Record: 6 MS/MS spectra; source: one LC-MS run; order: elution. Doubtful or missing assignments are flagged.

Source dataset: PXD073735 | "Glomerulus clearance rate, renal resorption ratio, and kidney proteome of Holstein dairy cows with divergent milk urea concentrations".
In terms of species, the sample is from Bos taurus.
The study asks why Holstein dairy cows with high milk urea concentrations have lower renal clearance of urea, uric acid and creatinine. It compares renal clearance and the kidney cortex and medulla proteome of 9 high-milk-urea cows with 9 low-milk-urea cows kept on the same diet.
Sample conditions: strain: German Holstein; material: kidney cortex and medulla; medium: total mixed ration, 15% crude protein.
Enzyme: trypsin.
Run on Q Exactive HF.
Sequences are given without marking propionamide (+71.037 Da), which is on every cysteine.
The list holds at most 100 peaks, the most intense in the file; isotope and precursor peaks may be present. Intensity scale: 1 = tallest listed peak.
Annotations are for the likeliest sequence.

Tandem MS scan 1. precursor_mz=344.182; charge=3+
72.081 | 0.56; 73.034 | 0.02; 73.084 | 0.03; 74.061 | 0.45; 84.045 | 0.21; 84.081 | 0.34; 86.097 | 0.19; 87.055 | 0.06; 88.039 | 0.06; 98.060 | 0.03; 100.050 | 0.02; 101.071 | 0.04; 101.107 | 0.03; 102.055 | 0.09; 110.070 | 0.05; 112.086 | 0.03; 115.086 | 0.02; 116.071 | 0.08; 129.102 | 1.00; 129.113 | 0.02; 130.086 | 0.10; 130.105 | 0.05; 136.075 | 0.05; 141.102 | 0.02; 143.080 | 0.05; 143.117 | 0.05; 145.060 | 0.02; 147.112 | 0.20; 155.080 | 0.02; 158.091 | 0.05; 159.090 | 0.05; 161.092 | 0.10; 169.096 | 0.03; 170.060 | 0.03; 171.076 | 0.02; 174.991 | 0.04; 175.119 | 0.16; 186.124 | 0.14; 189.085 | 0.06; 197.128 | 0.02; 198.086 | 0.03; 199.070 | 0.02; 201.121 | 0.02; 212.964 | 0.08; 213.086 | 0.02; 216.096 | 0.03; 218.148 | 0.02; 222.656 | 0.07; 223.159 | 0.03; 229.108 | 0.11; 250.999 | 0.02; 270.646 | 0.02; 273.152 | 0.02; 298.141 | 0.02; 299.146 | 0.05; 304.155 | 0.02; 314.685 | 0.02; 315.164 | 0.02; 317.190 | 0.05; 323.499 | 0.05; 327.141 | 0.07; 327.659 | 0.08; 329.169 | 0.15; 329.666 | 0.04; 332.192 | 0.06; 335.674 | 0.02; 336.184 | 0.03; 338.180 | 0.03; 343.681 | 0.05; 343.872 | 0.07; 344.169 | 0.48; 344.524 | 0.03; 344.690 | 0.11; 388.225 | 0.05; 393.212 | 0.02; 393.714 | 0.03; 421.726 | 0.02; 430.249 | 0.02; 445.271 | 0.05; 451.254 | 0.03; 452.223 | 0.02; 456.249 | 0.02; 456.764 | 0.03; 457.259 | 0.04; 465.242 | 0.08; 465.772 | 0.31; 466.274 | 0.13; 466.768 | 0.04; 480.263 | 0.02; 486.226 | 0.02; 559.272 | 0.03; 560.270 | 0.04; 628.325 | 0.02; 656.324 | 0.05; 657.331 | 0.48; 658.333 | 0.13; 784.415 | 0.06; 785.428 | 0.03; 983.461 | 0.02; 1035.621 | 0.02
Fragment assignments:
mz,ion
175.119,y1 +R
388.225,y3 +NV
560.270,y5 +GD
657.331,y6 +P
329.169,y6^2
785.428,y7 +K
393.212,y7^2
421.726,y8^2 +G
465.242,y9^2 +S
189.085,b2 +TS
158.091,y1-NH3
486.226,y4-NH3
171.076,b2-H2O
74.061,a1
161.092,a2
338.180,parent-H2O^3
72.081,Imm-V
84.081,Imm-K-NH3
87.055,Imm-N
88.039,Imm-D
101.107,Imm-K
112.086,Imm-R-NH3
129.113,Imm-R
73.084,Imm-V 13C
658.333,y6 13C
Ranked matches: {"TSGKPGDNVR": "high, 99%"}
Cleavages seen: 7 of 9 | Termini: one end was not made by the enzyme

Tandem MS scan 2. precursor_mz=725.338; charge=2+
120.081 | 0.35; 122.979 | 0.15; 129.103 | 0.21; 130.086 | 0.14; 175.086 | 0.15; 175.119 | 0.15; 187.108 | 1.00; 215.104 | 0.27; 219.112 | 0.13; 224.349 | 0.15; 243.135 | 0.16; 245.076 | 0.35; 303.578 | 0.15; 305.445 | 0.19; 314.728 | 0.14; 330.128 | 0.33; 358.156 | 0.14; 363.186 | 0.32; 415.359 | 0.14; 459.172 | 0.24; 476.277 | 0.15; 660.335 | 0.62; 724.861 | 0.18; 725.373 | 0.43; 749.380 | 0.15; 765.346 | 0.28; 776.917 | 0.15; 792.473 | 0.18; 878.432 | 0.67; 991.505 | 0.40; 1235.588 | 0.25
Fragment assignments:
mz,ion
363.186,y3 +SEK
476.277,y4 +I
749.380,y6 +AW[Oxidation]
878.432,y7 +E
991.505,y8 +I
1235.588,y10 +DE
215.104,b2 +DV
330.128,b3 +D
459.172,b4 +E
129.103,y1-H2O
130.086,y1-NH3
660.335,y5-H2O
187.108,a2
243.135,internal EI
245.076,internal DE
Ranked matches: {"DVDEIEAW[Oxidation]ISEK": "medium, 75%", "other": "very low, 25%"}

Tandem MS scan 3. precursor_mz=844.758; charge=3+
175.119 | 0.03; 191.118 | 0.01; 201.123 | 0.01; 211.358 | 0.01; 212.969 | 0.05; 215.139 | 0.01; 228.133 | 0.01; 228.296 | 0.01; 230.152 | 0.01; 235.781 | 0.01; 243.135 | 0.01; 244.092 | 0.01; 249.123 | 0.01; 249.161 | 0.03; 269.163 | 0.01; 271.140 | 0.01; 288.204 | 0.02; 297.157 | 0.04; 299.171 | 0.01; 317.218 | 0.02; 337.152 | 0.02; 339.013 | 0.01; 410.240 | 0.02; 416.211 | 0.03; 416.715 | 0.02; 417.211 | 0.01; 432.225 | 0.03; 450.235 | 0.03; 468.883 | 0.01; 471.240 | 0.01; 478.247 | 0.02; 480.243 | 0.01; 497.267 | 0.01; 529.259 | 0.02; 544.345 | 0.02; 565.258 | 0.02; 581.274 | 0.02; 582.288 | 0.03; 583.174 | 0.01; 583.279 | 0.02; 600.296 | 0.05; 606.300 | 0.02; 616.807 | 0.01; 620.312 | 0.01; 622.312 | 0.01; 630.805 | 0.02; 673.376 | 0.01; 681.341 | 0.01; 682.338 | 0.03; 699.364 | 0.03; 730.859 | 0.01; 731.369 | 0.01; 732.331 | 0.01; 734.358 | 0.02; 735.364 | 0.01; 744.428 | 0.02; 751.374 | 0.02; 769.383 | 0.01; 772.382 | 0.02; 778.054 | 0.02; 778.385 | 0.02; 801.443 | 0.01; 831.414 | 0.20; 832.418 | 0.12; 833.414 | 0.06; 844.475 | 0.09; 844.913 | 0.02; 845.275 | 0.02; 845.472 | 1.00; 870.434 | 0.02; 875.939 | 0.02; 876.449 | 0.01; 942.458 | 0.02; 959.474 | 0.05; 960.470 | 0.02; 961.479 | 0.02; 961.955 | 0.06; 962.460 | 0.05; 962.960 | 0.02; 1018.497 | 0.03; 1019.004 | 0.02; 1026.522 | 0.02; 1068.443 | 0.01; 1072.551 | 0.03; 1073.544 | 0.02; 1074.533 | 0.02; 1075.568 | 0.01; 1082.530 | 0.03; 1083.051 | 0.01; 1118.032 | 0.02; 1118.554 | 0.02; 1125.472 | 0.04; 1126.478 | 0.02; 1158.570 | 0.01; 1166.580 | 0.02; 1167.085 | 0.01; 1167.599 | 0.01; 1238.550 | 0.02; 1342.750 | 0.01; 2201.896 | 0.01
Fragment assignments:
mz,ion
175.119,y1 +R
478.247,y4 +TMA
606.300,y6 +GA
734.358,y8 +GA
831.414,y9 +P
416.211,y9^2
959.474,y10 +Q
480.243,y10^2
1072.551,y11 +L
961.955,y19^2
1018.497,y20^2 +L
1082.530,y21^2 +Q
1118.032,y22^2 +A
1166.580,y23^2 +P
778.054,y23^3
201.123,b2 +LS
497.267,b5 +PAQ
942.458,y10-NH3
471.240,y10-H2O^2
271.140,internal VGN
297.157,internal PAQ
299.171,internal QLG
410.240,internal PAQL
416.715,y9^2 13C
735.364,y8 13C
778.385,y23^3 13C
832.418,y9 13C
833.414,y9 13C2
960.470,y10 13C
961.479,y10 13C2
962.460,y19^2 13C
962.960,y19^2 13C2
1019.004,y20^2 13C
1167.085,y23^2 13C
Ranked matches: {"LSPAQLGDICVGNVLQPGAGATMAR, carrying a sodium ion in place of a proton (+21.982 Da) at an undetermined site": "fairly high, 90%"}

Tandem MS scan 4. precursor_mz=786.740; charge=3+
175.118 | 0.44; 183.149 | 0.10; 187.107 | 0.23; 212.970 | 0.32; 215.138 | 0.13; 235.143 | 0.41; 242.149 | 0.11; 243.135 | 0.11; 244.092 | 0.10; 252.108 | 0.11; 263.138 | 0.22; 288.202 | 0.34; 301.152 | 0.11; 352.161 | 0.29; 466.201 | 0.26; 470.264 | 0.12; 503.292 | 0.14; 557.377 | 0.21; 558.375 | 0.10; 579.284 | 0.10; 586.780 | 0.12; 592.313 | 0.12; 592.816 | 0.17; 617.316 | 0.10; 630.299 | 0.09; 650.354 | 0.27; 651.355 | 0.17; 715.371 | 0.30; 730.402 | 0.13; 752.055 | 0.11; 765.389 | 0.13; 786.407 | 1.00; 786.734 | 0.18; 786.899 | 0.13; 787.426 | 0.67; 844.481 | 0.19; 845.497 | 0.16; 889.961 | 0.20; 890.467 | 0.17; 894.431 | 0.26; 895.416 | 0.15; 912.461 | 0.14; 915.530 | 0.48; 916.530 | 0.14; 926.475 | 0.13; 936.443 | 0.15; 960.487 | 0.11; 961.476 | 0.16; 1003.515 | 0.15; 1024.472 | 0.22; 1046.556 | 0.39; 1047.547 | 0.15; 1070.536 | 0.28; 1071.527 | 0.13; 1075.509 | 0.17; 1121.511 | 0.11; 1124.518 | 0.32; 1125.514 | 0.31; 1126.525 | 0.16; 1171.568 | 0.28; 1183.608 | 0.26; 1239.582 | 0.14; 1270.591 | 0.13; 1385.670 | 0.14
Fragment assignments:
mz,ion
175.118,y1 +R
288.202,y2 +L
557.377,y5 +GLV
844.481,y8 +TAD
915.530,y9 +A
1046.556,y10 +M
1183.608,y11 +H
592.313,y11^2
889.961,y16^2
1003.515,y18^2 +NI
352.161,b3 +DVH
466.201,b4 +N
579.284,b5 +I
912.461,b8 +YGL
1075.509,b9 +Y
894.431,b8-H2O
895.416,b8-NH3
187.107,a2
786.407,parent^3
235.143,internal YV-CO
244.092,internal ADG
252.108,internal HN
263.138,internal YV
558.375,y5 13C
592.816,y11^2 13C
786.734,parent^3 13C
890.467,y16^2 13C
916.530,y9 13C
Ranked matches: {"DVHNIYGLYVHMATADGLVLR selected as M+1": "high, 99%"}
Cleavages seen: 12 of 20

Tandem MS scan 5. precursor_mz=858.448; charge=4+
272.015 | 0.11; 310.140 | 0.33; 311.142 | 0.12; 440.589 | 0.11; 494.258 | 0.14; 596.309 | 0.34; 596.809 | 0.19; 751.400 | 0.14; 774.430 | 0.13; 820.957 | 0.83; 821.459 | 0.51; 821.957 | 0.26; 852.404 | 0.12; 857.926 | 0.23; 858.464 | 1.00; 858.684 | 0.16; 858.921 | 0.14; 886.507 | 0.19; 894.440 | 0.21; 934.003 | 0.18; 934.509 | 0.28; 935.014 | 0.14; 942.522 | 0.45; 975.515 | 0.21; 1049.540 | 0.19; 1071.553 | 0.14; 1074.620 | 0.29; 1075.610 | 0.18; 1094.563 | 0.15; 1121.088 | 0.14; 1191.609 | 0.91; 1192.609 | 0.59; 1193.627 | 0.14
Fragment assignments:
mz,ion
494.258,y4
894.440,y7 +WDV
1094.563,y9 +SL
1191.609,y10 +P
596.309,y10^2
886.507,b7
820.957,b14^2
934.003,b16^2 +PE
1071.553,b28^3
975.515,b17-H2O^2
596.809,y10^2 13C
821.459,b14^2 13C
821.957,b14^2 13C2
934.509,b16^2 13C
935.014,b16^2 13C2
1192.609,y10 13C
Ranked matches: {"RLNIFELKPVTEEAPETEAAPSLWDVEFAK selected as M+1": "fairly high, 90%"}
Cleavages seen: 8 of 29

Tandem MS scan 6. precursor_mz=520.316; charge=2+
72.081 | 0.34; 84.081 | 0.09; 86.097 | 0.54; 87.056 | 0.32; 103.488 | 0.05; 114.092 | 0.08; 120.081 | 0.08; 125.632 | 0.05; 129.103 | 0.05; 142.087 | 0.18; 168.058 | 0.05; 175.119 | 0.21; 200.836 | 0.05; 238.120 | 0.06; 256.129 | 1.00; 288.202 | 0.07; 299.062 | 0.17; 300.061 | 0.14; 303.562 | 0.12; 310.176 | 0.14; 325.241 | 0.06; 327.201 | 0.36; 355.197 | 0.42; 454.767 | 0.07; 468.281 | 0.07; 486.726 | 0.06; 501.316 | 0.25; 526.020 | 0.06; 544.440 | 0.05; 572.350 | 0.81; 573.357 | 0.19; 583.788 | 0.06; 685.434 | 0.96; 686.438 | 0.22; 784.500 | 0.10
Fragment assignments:
mz,ion
175.119,y1 +R
288.202,y2 +I
501.316,y4 +NV
572.350,y5 +A
685.434,y6 +L
784.500,y7 +V
142.087,b1 +[Formyl]-L
256.129,b2 +N
355.197,b3 +V
468.281,b4 +L
238.120,b2-H2O
114.092,a1
327.201,a3
72.081,Imm-V
86.097,Imm-L/I
87.056,Imm-N
573.357,y5 13C
686.438,y6 13C
Ranked matches: {"[Formyl]-LNVLANVIR": "fairly high, 90%"}
Cleavages seen: 7 of 8